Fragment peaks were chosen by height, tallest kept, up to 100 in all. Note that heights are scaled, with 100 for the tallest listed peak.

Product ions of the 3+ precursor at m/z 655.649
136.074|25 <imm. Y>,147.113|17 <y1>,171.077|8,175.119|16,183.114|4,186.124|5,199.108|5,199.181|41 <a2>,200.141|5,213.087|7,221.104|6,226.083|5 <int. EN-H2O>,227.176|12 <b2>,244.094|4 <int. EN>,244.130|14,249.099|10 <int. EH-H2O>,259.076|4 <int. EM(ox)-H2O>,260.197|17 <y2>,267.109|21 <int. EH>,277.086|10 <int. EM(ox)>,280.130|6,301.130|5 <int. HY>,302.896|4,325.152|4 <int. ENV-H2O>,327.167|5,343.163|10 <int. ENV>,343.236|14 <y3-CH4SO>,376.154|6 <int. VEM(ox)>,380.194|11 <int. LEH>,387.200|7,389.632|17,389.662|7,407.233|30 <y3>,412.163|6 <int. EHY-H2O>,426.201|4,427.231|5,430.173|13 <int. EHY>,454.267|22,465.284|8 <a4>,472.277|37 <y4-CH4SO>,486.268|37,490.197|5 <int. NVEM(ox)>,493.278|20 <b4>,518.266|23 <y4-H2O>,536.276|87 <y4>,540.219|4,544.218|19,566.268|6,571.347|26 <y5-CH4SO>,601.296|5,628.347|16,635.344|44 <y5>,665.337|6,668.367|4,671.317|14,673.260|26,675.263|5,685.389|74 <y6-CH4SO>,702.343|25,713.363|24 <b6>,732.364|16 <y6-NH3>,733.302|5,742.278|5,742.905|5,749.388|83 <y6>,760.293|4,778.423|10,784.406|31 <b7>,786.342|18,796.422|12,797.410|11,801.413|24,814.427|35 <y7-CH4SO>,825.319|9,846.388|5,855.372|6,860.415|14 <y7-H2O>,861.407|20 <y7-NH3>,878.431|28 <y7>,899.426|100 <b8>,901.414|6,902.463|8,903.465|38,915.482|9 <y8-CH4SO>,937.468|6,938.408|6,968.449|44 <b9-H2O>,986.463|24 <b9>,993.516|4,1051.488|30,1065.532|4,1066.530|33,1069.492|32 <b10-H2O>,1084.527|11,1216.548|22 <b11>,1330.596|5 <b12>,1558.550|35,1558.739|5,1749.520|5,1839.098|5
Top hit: LLEHYGADSTENVEM(ox)IK (almost certain)
PTMs: oxidation on M15 | Calculated mass: 1963.9197 Da
Likely interfering peptide: SGVYTVTDVPDR, 2+, precursor 654.83. Ions: y1 at 175.119, b3 at 244.130, y3 at 387.200, y4 at 486.268, y5 at 601.296, y6 at 702.343, y7 at 801.413, y8 at 902.463

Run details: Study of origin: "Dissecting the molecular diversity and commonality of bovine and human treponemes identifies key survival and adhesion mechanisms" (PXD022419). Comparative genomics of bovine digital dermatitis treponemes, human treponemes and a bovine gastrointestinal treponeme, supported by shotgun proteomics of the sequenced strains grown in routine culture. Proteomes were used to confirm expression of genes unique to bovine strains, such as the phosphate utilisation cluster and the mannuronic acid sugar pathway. Conditions of this sample: organism: Treponema phagedenis; material: cell pellet. Digestion was done with trypsin. Analysis was carried out on Q Exactive.